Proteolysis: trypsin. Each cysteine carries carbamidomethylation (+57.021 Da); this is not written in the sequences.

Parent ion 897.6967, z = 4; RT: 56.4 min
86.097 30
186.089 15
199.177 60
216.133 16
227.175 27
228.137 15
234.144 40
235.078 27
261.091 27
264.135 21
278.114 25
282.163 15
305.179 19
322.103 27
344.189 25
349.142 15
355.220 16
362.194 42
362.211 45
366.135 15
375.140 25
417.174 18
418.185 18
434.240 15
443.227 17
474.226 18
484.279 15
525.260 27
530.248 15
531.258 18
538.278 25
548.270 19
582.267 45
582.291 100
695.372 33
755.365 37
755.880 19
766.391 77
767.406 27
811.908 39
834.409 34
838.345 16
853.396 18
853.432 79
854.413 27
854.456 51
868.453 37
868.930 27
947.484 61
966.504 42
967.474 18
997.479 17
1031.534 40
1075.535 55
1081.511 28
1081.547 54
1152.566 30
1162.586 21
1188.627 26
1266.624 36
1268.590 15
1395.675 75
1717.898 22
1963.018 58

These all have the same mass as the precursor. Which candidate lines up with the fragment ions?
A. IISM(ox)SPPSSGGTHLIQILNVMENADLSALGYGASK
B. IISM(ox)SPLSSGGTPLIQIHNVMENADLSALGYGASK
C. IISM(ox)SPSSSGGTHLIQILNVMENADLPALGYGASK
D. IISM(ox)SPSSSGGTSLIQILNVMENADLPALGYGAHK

Best fit: A

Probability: 99%
Explained peaks:
ion	m/z
imm L/I	86.097
a2	199.177
y2-H2O	216.133
b2	227.175
y2	234.144
int. ME	261.091
int. GYG	278.114
y3	305.179
int. SM(ox)S	322.103
y4-H2O	344.189
y4	362.211
b4-H2O	443.227
y5	525.260
b5	548.270
y6	582.291
y7	695.372
y8	766.391
b16 2+	811.908
y9	853.432
b17 2+	868.453
y10	966.504
b20 2+	1031.534
y11	1081.547
y12	1152.566
y13	1266.624
b13	1268.590
y14	1395.675
b17-H2O	1717.898
b19	1963.018